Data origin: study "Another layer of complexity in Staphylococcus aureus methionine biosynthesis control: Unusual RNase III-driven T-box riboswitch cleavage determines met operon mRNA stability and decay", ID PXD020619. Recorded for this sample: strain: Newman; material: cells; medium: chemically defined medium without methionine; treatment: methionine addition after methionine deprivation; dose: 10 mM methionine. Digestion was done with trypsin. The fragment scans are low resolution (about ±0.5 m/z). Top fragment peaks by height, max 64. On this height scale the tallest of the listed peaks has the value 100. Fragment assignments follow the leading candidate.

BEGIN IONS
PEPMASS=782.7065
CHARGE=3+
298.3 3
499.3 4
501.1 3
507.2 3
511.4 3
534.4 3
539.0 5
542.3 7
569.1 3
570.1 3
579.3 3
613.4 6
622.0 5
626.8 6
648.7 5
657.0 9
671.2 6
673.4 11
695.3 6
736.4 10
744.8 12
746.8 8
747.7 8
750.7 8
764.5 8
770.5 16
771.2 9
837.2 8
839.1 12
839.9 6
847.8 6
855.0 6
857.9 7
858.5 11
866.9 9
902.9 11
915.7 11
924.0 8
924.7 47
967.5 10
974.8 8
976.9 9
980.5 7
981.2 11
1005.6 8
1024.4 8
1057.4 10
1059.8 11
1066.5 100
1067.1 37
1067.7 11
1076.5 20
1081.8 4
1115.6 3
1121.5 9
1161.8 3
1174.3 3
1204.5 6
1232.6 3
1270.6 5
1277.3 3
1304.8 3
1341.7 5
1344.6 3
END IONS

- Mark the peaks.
  * 298.3 = y2 +LR[Label:13C(6)15N(4)]
* 542.3 = y4 +ED
* 673.4 = y5 +M
* 858.5 = y7 +AN
* 1005.6 = y8 +F
* 1076.5 = y9 +A
* 539.0 = y9^2+
* 866.9 = y15^2+
* 924.7 = y16^2+ +D
* 981.2 = y17^2+ +I
* 1066.5 = y19^2+ +GN
* 499.3 = b5
* 770.5 = b8 +DGV
* 579.3 = b11^2+ +YHS
* 1270.6 = b12 +I
* 1341.7 = b13 +A
* 902.9 = b17^2+
* 967.5 = b18^2+ +E
* 1081.8 = b20^2+ +DL
* 736.4 = b14-H2O^2+ or b14-NH3^2+
* 744.8 = y20^3+ or b14^2+

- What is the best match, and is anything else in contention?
  #1 DVGNIDGVYHSIAFANMEDLR[Label:13C(6)15N(4)] 0.99

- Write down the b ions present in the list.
  b5, b8, b11, b12, b13, b17, b18 and b20.

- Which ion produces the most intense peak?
  That peak, m/z 1066.5, is y19^2+: the last 19 residues (GNIDGVYHSIAFANMEDLR), charge 2+.

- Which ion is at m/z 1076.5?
  The signal at m/z 1076.5 is annotated y9: the last 9 residues (AFANMEDLR), charge 1+.

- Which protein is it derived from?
  Enoyl-[acyl-carrier-protein] reductase [NADPH] (NWMN_0881, A0A0H3K7V7), residues 83 to 103.